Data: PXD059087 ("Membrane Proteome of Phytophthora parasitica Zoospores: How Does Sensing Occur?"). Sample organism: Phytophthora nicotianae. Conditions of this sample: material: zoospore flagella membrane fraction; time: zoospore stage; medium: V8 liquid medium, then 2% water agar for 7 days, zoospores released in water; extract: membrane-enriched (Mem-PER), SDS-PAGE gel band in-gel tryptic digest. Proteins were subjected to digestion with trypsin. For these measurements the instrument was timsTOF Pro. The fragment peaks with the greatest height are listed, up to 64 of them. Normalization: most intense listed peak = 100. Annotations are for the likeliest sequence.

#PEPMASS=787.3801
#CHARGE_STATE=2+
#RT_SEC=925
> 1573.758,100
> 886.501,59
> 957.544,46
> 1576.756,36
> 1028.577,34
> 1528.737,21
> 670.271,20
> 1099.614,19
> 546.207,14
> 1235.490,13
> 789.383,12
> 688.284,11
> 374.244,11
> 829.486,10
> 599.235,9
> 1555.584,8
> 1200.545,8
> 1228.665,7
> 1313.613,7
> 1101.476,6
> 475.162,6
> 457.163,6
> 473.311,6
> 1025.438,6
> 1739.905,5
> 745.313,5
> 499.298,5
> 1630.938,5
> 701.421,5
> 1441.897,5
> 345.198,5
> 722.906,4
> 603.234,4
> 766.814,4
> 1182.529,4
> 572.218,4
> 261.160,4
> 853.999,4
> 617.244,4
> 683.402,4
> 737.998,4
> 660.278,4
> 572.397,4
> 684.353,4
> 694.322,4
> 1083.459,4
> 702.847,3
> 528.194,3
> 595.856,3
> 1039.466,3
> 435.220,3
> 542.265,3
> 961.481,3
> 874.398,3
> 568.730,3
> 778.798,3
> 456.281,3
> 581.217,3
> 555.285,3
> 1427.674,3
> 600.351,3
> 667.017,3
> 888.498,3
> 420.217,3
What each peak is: 261.160 [y2]; 374.244 [y3]; 473.311 [y4]; 701.421 [y6]; 829.486 [y7]; 886.501 [y8]; 957.544 [y9]; 1028.577 [y10]; 1099.614 [y11]; 1228.665 [y12]; 475.162 [b4]; 546.207 [b5]; 617.244 [b6]; 688.284 [b7]; 745.313 [b8]; 1101.476 [b11]; 1200.545 [b12]; 1313.613 [b13]; 1427.674 [b14]; 456.281 [y4-NH3]; 683.402 [y6-H2O]; 457.163 [b4-H2O]; 528.194 [b5-H2O]; 599.235 [b6-H2O]; 670.271 [b7-H2O]; 1083.459 [b11-H2O]; 1182.529 [b12-H2O]
Possible peptides:
- ESEEAAAGQEVVINK | good
Molecular formula: C65H108N18O27 | Theoretical neutral mass: 1572.7631 Da | Bond coverage: 11 of 14 | Measured neutral mass: 1572.746 Da | Stretches of unproven order: E1-E3, E10-V11